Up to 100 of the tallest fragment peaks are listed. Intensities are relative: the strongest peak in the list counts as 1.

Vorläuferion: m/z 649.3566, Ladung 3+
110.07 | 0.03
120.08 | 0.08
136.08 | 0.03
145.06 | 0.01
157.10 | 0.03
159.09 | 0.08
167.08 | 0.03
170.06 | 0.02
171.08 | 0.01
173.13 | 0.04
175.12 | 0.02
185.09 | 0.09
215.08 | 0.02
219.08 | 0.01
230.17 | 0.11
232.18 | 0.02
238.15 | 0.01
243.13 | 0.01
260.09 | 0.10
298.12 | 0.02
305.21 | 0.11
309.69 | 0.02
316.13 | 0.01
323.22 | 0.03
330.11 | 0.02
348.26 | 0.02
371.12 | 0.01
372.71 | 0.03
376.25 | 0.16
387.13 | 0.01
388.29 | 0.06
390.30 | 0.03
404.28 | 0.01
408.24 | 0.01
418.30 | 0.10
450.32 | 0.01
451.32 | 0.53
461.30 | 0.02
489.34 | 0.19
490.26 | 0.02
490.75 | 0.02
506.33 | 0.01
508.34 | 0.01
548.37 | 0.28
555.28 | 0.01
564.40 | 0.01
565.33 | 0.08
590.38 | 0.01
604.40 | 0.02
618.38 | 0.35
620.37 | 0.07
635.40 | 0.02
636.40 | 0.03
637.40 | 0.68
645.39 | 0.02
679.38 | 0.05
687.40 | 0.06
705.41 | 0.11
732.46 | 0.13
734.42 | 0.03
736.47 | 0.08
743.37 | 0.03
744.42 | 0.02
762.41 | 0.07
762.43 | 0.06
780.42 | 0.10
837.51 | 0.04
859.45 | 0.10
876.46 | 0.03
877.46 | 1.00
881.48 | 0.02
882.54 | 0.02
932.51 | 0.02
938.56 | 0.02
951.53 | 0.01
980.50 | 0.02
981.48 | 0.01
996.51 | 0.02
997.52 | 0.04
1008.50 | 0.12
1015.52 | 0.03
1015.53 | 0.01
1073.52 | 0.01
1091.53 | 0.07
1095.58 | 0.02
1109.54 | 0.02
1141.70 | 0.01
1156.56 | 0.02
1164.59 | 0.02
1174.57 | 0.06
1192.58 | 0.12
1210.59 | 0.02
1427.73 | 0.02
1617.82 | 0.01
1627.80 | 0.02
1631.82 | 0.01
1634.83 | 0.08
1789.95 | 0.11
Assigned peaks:
y1 451.32
y2 637.40
y3 736.47
y4 837.51
y5 938.56
b1 376.25
b2 489.34
b3 618.38
b4 705.41
b5 762.43
b6 877.46
b7 1008.50
b8 1109.54
b9 1210.59
y2-NH3 620.37
b4-H2O 687.40
b5-H2O 744.42
b6-H2O 859.45
b8-H2O 1091.53
b9-H2O 1192.58
a1 348.26
a3 590.38
a7 980.50
internal-SG 145.06
internal-LE 243.13
internal-SGD 260.09
W immonium 159.09
whole tag 305.21
Rank 1: [TMTpro]-ALESGDMTTVWK[TMTpro]
Confidence: 99%
Modified residues: a TMTpro tag on the N-terminus and a TMTpro tag on K12
Molecular formula: C74[13C]14H142N16[15N]4O26S
Precursor mass error: +0.2 ppm
Bond coverage: 11 of 11
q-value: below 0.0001
Source protein: Ras GTPase-activating-like protein IQGAP1 (Iqgap1, Q9JKF1)
Protein's organism: Mus musculus
Measured neutral mass: 1945.048 Da
Another precursor seems to contribute: [TMTpro]-IM[Oxidation]NTFSVVPSPK[TMTpro], charge 3, m/z 648.71; its peaks: y2 548.37, b2 565.33, y3 635.40, b3 679.38, y4 732.46, b4 780.42

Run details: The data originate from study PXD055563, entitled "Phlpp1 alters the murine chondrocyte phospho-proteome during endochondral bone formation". The sample comes from Mus musculus. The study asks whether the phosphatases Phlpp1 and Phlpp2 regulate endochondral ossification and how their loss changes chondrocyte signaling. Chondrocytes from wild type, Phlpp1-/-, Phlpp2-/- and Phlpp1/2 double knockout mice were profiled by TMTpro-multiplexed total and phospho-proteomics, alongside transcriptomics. Sample conditions: material: chondrocytes; extract: total protein (unenriched); fraction: 06. The enzyme used for digestion was trypsin. Data acquired on Orbitrap Fusion Lumos.